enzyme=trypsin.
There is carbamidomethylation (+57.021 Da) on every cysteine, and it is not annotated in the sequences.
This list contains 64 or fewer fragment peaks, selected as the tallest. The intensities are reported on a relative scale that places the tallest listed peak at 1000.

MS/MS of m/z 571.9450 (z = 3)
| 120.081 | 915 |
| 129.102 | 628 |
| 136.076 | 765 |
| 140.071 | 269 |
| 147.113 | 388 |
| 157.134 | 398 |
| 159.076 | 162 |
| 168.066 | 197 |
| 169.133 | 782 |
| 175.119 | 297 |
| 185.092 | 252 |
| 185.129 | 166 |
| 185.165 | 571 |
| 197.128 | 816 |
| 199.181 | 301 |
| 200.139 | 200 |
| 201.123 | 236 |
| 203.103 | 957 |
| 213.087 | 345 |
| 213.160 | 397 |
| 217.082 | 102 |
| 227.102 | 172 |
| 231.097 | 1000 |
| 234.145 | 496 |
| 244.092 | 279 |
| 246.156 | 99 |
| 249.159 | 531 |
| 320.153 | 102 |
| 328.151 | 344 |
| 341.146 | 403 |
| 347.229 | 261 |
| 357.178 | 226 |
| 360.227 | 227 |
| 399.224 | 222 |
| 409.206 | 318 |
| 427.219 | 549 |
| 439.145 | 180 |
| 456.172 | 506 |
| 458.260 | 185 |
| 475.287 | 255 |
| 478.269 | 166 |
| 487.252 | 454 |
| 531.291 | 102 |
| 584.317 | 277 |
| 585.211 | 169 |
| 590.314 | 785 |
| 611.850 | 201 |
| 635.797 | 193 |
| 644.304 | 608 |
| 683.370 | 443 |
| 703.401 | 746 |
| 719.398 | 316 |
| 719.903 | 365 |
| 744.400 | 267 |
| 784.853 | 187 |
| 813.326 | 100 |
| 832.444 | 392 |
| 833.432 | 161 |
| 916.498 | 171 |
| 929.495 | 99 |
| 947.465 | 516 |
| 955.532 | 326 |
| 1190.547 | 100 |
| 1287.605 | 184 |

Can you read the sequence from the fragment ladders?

A neutral mass of 1712.813 Da follows from the precursor at m/z 571.9450 with charge 3+.

y series, C-terminal end first, starting from the mass of water plus a proton (19.018):
y1 147.113: +128.095 = K
y2 234.145: +87.032 = S
y3 347.229: +113.084 = L/I
y4 475.287: +128.058 = Q
y5 590.314: +115.027 = D
y6 703.401: +113.087 = L/I
y7 832.444: +129.043 = E
y8 947.465: +115.021 = D
y10 1190.547: +243.082 = a gap that fits D + Q, or E + N, or G + W (order open)
y11 1287.605: +97.058 = P
Whole peptide (MH+) minus the last y ion: 426.22 = a gap of unknown composition

b series, read from the N-terminus, beginning at a proton (1.007):
b2 231.097: +230.090 = a gap that fits E + T, or M + V (order open)
b3 328.151: +97.054 = P
b4 427.219: +99.068 = V

Partial sequence: (230.090 Da)PVP(243.082 Da)DELDQLSK. L is written for L/I.

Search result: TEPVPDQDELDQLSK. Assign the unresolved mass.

230.090: TE, 230.090 by calculation
243.082: DQ, 243.086 by calculation
The peptide's calculated mass is 1712.810 Da.

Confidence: high, 99%
Peak annotations: 147.113 -> y1; 234.145 -> y2; 347.229 -> y3; 475.287 -> y4; 590.314 -> y5; 703.401 -> y6; 832.444 -> y7; 947.465 -> y8; 1190.547 -> y10; 1287.605 -> y11; 644.304 -> y11++; 231.097 -> b2; 328.151 -> b3; 427.219 -> b4; 129.102 -> y1-H2O; 458.260 -> y4-NH3; 635.797 -> y11-NH3++; 213.087 -> b2-H2O; 409.206 -> b4-H2O; 203.103 -> a2; 399.224 -> a4; 341.146 -> PDQ internal; 357.178 -> LDQ internal; 456.172 -> PDQD internal; 585.211 -> PDQDE internal